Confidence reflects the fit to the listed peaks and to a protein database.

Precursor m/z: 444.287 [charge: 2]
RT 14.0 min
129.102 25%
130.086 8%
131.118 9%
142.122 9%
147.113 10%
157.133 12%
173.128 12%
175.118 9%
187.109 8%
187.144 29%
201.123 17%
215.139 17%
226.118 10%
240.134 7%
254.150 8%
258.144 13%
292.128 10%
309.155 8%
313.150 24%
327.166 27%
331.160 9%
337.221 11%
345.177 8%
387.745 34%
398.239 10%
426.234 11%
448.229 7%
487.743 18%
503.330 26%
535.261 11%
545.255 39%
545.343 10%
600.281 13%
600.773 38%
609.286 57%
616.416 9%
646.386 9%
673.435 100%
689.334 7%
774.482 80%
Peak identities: y1+ +K at 147.11, y4+ +SIR at 503.33, y5+ +L at 616.42, y6+ +G at 673.44, y6++ at 337.22, y7+ +T at 774.48, y7++ at 387.75, b2+ +IT at 215.14, y1-H2O+ at 129.10, y1-NH3+ at 130.09, b3-H2O+ at 254.15, a2+ at 187.14, internal LS-CO at 173.13, internal LS at 201.12, internal GLS-H2O at 240.13, internal GLS at 258.14
Match: ITGLSIRK - firm
Calculated mass: 886.5600 Da | Intensity explained: 52% | Protein match: DUF4340 domain-containing protein (Amuc_0006, B2UL64) | Protein positions: 375-382 | Protein's organism: Akkermansia muciniphila | Observed mass: 886.559 Da | Residues the ladder does not order: S5-R7

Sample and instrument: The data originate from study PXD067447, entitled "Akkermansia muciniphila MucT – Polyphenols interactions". This one is from Akkermansia muciniphila ATCC BAA-835. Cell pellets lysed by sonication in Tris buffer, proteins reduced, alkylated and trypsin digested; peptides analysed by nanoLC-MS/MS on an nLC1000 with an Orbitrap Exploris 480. The sample: strain: MucT (ATCC BAA-835); material: cells; medium: basal medium; treatment: vehicle control; time: 21 h. Cleaved with trypsin. Instrument and fragmentation method: Orbitrap Exploris 480, HCD.